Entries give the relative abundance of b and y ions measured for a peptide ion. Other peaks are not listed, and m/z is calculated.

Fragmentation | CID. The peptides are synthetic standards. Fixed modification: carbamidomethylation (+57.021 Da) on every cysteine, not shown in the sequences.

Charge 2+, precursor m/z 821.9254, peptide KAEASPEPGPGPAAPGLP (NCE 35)
229.1547 1 y2
286.1761 1 y3
329.1819 1 b3
383.2289 13 y4
400.2191 1 b4
434.2140 1 b9²⁺
454.2660 2 y5
482.7404 1 b10²⁺
487.2511 3 b5
511.2511 1 b11²⁺
525.3031 1 y6
559.7775 1 b12²⁺
584.3038 1 b6
595.2960 1 b13²⁺
622.3559 2 y7
630.8146 4 b14²⁺
679.3409 1 b15²⁺
679.3774 1 y8
707.8517 6 b16²⁺
713.3464 16 b7
764.3937 100 b17²⁺
776.4301 3 y9
810.3992 1 b8
833.4516 1 y10
867.4207 2 b9
930.5043 14 y11
964.4734 1 b10
1021.4949 2 b11
1059.5470 1 y12
1118.5476 1 b12
1156.5997 3 y13
1189.5848 3 b13
1243.6317 2 y14
1260.6219 36 b14
1314.6688 1 y15
1357.6747 1 b15
1414.6962 1 b16
1443.7114 1 y16
1514.7485 1 y17
1527.7802 1 b17

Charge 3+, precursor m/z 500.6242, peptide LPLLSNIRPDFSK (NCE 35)
147.1128 1 y1
191.1103 1 y3²⁺
211.1441 7 b2
234.1448 1 y2
297.1501 1 y5²⁺
324.2282 3 b3
375.2007 1 y6²⁺
381.2133 7 y3
431.7427 1 y7²⁺
437.3122 1 b4
454.2898 1 b8²⁺
488.7642 2 y8²⁺
502.8162 1 b9²⁺
524.3442 1 b5
532.2802 20 y9²⁺
560.3297 8 b10²⁺
588.8222 34 y10²⁺
593.2930 1 y5
633.8639 1 b11²⁺
638.3872 1 b6
645.3643 100 y11²⁺
677.3799 2 b12²⁺
693.8906 61 y12²⁺
749.3940 1 y6
751.4713 1 b7
862.4781 1 y7
907.5724 1 b8
976.5211 1 y8
1004.6251 1 b9
1063.5531 1 y9
1176.6372 1 y10
1289.7212 1 y11

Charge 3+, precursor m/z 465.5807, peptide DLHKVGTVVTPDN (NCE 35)
133.0608 3 y1
229.1183 2 b2
248.0877 1 y2
297.1739 1 b5²⁺
325.6847 1 b6²⁺
345.1405 6 y3
366.1772 1 b3
376.2085 1 b7²⁺
425.7427 2 b8²⁺
446.1881 4 y4
475.2769 10 b9²⁺
494.2722 1 b4
515.2824 2 y10²⁺
525.8007 100 b10²⁺
545.2566 1 y5
574.3271 3 b11²⁺
593.3406 1 b5
631.8406 81 b12²⁺
640.3539 1 y12²⁺
644.3250 1 y6
650.3621 1 b6
745.3727 1 y7
751.4097 1 b7
802.3941 1 y8
850.4781 1 b8
901.4625 1 y9
949.5466 1 b9
1029.5575 1 y10
1050.5942 1 b10

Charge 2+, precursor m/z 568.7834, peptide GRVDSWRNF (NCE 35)
166.0863 1 y1
214.1299 9 b2
258.1323 1 b5²⁺
280.1292 3 y2
313.1983 4 b3
351.1719 1 b6²⁺
355.1745 1 y5²⁺
412.6879 2 y6²⁺
428.2252 100 b4
429.2225 61 b7²⁺
436.2303 6 y3
486.2439 22 b8²⁺
515.2573 10 b5
540.2727 6 y8²⁺
622.3096 9 y4
701.3365 14 b6
709.3416 96 y5
824.3686 20 y6
857.4377 1 b7
923.4370 21 y7
971.4806 1 b8

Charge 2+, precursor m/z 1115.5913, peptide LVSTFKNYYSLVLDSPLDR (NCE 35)
401.2395 1 b4
403.2299 1 y3
500.2827 10 y4
514.2928 1 y9²⁺
548.3079 3 b5
587.3148 100 y5
602.3058 1 b10²⁺
639.3405 1 y11²⁺
658.8479 1 b11²⁺
676.4028 4 b6
702.3417 19 y6
708.3821 1 b12²⁺
764.9241 1 b13²⁺
790.4457 7 b7
815.4258 42 y7
822.4376 1 b14²⁺
841.9410 10 y14²⁺
914.4800 29 b16²⁺
914.4942 29 y8
915.4753 16 y15²⁺
953.5091 12 b8
971.0220 1 b17²⁺
1027.5782 13 y9
1028.5355 5 b18²⁺
1059.0493 5 y18²⁺
1114.6102 1 y10
1116.5724 1 b9
1203.6045 6 b10
1277.6736 43 y11
1316.6885 12 b11
1415.7570 21 b12
1440.7369 34 y12
1528.8409 11 b13
1554.7799 70 y13
1643.8679 55 b14
1682.8748 18 y14
1730.9000 5 b15
1827.9528 1 b16
1829.9432 4 y15
1930.9908 1 y16
1941.0367 1 b17